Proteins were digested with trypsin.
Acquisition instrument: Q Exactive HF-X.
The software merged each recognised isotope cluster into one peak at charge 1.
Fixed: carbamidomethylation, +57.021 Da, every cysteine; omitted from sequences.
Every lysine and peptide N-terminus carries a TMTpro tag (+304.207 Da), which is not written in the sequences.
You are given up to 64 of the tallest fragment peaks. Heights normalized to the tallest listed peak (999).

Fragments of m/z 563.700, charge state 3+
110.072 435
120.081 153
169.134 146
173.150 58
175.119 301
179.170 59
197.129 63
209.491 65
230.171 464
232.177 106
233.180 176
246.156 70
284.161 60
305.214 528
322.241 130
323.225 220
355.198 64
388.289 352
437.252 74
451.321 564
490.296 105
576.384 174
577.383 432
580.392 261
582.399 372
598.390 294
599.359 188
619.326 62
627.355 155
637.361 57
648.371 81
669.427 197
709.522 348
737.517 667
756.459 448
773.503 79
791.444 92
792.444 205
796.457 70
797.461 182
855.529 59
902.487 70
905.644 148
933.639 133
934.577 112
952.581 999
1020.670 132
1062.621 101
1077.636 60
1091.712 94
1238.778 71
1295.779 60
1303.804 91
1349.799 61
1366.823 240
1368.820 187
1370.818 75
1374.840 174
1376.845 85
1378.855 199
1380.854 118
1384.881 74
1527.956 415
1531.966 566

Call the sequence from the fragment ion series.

Precursor neutral mass is 1688.078 Da (m/z 563.700, charge state 3+).

y series read C-terminus first; origin at water plus a proton (19.018):
y1 451.321: +432.303 = K(+304.21)
y2 598.390: +147.069 = F
y3 669.427: +71.037 = A
y5 855.529: +186.102 = a gap, perhaps S + V
y6 952.581: +97.052 = P
What remains between the final y ion and the whole peptide (MH+)? 736.50 = K(+304.21) with the terminal +304.21

b ladder as read from the N-terminus, with a proton (1.007) as the base:
b1 737.517: +736.510 = K(+304.21) with the terminal +304.21
b? 1020.670: +283.153 = a gap of unknown composition
b? 1091.712: +71.042 = A
b? 1238.778: +147.066 = F
Between the last b ion and the whole peptide (MH+ - H2O): 432.30 = K(+304.21)

Putting the steps together: KP{186.102}AFK. This is not a full sequence.

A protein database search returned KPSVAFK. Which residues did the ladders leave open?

The gap of 186.102 is SV, calculated 186.100.
Total: 1688.081 Da calculated, 1688.078 Da from the precursor.

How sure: probable
Runners-up: KPVSAFK [unlikely]
Peak identities under the best match: 120.081 is Imm-F | 284.161 is int. PSV | 305.214 is cleaved tag | 355.198 is int. PSVA | 451.321 is y1 | 598.390 is y2 | 669.427 is y3 | 709.522 is a1 | 737.517 is b1 | 855.529 is y5 | 934.577 is y6-H2O | 952.581 is y6 | 1020.670 is b4 | 1091.712 is b5 | 1238.778 is b6